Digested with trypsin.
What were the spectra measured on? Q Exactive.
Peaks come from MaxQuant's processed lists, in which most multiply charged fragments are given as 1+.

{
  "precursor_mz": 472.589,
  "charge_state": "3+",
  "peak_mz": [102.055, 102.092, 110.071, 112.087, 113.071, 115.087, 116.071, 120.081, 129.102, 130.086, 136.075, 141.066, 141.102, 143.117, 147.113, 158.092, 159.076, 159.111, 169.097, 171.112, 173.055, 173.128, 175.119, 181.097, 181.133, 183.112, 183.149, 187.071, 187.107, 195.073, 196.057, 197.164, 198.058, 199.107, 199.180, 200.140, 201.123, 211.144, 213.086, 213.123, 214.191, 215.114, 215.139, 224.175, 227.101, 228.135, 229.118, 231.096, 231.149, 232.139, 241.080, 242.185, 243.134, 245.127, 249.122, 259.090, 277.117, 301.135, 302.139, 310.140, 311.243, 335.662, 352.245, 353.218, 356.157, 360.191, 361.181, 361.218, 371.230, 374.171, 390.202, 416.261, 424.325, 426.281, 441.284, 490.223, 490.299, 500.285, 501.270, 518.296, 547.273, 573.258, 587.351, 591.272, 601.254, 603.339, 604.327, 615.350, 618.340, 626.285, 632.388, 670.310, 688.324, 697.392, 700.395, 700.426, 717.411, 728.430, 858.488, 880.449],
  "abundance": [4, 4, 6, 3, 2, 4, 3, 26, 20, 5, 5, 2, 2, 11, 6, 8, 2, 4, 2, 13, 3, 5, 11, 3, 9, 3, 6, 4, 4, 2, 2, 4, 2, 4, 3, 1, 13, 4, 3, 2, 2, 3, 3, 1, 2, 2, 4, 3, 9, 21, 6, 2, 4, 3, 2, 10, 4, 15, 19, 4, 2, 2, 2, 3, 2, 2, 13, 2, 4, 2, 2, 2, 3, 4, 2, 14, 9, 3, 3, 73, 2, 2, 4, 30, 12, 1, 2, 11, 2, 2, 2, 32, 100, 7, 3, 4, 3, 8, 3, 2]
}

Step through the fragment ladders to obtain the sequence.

A precursor at m/z 472.589 with charge 3+ means a neutral mass of 1414.745 Da.

y series read C-terminus first; origin at water plus a proton (19.018):
y1 175.119: +156.101 = R
y2 232.139: +57.020 = G
y3 361.181: +129.042 = E
y4 490.223: +129.042 = E
y5 591.272: +101.049 = T
y6 688.324: +97.052 = P
Remaining mass between the last y ion and MH+: 727.43 = an unresolved gap

Stepping through the b ions from the N-terminus, beginning from a proton (1.007):
b2 242.185: +241.178 = a gap, perhaps K + L/I
b3 371.230: +129.045 = E
b4 518.296: +147.066 = F
b5 615.350: +97.054 = P
b6 728.430: +113.080 = L/I

What the steps support is (241.178 Da)EFPLPTEEGR; they leave the rest open. Read L as L or I.

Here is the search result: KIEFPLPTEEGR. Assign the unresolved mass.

241.178 Da is KI, whose residues add up to 241.179.
Whole peptide: calculated 1414.746 Da, measured 1414.745.

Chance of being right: 0.99
Fragment matches: 102.055 immonium E, 112.087 immonium R-NH3, 120.081 immonium F, 158.092 y1-NH3+, 159.076 int. EG-CO, 171.112 int. PT-CO, 175.119 y1+, 181.097 y3++, 183.149 int. PL-CO, 187.071 int. EG, 199.107 int. PT, 211.144 int. PL, 213.086 int. TE-H2O, 214.191 a2+, 215.114 y2-NH3+, 215.139 int. IE-CO, 224.175 b2-H2O+, 231.096 int. TE, 232.139 y2+, 241.080 int. EE-H2O, 242.185 b2+, 243.134 int. IE, 245.127 int. FP, 249.122 int. EF-CO, 259.090 int. EE, 277.117 int. EF, 335.662 y6-H2O++, 353.218 b3-H2O+, 356.157 int. EFP-H2O, 361.181 y3+, 371.230 b3+, 374.171 int. EFP, 390.202 int. IEF, 490.223 y4+, 490.299 a4+, 500.285 b4-H2O+, 501.270 b4-NH3+, 518.296 b4+, 573.258 y5-H2O+, 587.351 a5+, 591.272 y5+, 615.350 b5+, 670.310 y6-H2O+, 688.324 y6+, 728.430 b6+, 880.449 y8-H2O+